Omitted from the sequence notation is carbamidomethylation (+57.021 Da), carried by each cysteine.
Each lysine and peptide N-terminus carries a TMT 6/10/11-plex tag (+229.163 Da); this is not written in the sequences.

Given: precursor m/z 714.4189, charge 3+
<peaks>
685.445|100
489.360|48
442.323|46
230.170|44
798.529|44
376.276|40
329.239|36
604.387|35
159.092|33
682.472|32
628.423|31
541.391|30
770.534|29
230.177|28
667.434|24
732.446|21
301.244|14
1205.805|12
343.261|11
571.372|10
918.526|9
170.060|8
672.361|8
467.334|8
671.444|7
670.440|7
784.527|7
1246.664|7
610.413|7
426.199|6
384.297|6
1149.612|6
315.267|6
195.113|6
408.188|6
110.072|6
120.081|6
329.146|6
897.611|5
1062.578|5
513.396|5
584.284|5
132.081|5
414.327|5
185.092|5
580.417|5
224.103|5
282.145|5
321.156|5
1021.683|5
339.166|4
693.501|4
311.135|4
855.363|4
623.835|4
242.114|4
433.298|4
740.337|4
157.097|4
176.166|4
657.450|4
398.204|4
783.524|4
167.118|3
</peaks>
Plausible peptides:
  VLVSGLPPSGSWQDLK: 0.99
Mods: only the fixed ones; Chemical formula: C93[13C]8H163N21[15N]2O27; Error: +2.4 ppm; Explained intensity: 76%; Backbone bonds with an ion: 14 of 15; From protein: Serine/arginine-rich splicing factor 9 (SRSF9, Q13242); Organism: Homo sapiens; Neutral mass: 2140.235 Da; Stretches of unproven order: G10-S11
Explained peaks: 157.10 is PS-CO internal, 159.09 is Imm-W, 167.12 is PP-CO internal, 185.09 is PS internal, 195.11 is PP internal, 224.10 is PSG-H2O internal, 230.17 is tag ion, 242.11 is PSG internal, 282.15 is PPS internal, 301.24 is a1, 329.15 is PSGS internal, 329.24 is b1, 339.17 is PPSG internal, 376.28 is y1, 414.33 is a2, 426.20 is PPSGS internal, 442.32 is b2, 489.36 is y2, 513.40 is a3, 541.39 is b3, 604.39 is y3, 610.41 is b4-H2O, 623.84 is y9(2+), 628.42 is b4, 657.45 is a5, 667.43 is b5-H2O, 672.36 is y10(2+), 685.45 is b5, 732.45 is y4, 770.53 is a6, 798.53 is b6, 918.53 is y5, 1062.58 is y7, 1149.61 is y8, 1246.66 is y9

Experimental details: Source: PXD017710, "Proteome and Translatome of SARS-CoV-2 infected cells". Species: Homo sapiens. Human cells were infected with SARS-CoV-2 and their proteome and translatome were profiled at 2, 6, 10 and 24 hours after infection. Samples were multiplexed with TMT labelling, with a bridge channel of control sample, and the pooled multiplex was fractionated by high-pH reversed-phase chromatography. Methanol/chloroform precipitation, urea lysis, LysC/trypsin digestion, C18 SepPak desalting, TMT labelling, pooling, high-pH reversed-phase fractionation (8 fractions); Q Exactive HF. The peptides come from proteins digested with trypsin. For these measurements the instrument was Q Exactive HF and fragmentation was done by HCD.